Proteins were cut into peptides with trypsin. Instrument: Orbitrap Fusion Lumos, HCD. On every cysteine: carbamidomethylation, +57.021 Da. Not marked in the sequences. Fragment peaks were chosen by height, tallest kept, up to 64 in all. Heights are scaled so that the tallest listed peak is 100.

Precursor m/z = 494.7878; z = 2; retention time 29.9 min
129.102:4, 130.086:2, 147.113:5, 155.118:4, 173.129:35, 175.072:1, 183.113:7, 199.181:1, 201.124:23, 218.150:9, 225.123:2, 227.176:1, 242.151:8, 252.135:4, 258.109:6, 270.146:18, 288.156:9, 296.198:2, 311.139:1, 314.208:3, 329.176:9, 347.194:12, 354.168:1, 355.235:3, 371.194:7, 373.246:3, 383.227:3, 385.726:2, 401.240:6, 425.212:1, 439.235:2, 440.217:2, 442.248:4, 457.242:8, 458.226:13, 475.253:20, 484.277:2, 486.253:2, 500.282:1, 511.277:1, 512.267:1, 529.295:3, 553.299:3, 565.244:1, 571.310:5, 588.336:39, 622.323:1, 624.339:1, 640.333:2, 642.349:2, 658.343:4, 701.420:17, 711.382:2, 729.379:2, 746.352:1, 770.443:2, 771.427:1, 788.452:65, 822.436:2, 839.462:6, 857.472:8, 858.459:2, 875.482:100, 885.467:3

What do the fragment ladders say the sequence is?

The precursor, m/z 494.7878 with charge state 2+, has neutral mass 987.561 Da.

Beginning at water plus a proton (19.018), read the y ions from the C-terminus:
y1 147.113: +128.095 = K
y2 218.150: +71.037 = A
y3 347.194: +129.044 = E
y4 475.253: +128.059 = Q
y5 588.336: +113.083 = L/I
y6 701.420: +113.084 = L/I
y7 788.452: +87.032 = S
y8 875.482: +87.030 = S
From: last y ion; to: whole peptide (MH+); difference: 113.09 = L/I

b-ion series, N-terminus onward, starting at 1.007 (a proton):
b2 201.124: +200.117 = possibly L/I + S, or T + V
b3 288.156: +87.032 = S
b4 401.240: +113.084 = L/I
b? 771.427: +370.187 = an unread stretch
From the end of the b ladder to the whole peptide (MH+, less water): 199.13 = possibly A + K

Matched to ISSLLQEAK, 987.560 Da calc. These steps cannot tell L from I.

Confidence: confident
Peaks accounted for: 129.10 is y1-H2O; 130.09 is y1-NH3; 147.11 is y1; 173.13 is a2; 175.07 is int. SS; 183.11 is b2-H2O; 199.18 is int. LL-CO; 201.12 is b2; 218.15 is y2; 227.18 is int. LL; 242.15 is int. LQ; 258.11 is int. QE; 270.15 is b3-H2O; 288.16 is b3; 296.20 is int. SLL-H2O; 314.21 is int. SLL; 347.19 is y3; 355.24 is int. LLQ; 371.19 is int. LQE; 373.25 is a4; 383.23 is b4-H2O; 385.73 is y7-H2O++; 401.24 is b4; 457.24 is y4-H2O; 458.23 is y4-NH3; 475.25 is y4; 484.28 is int. LLQE; 571.31 is y5-NH3; 588.34 is y5; 701.42 is y6; 770.44 is y7-H2O; 771.43 is b7; 788.45 is y7; 857.47 is y8-H2O; 858.46 is y8-NH3; 875.48 is y8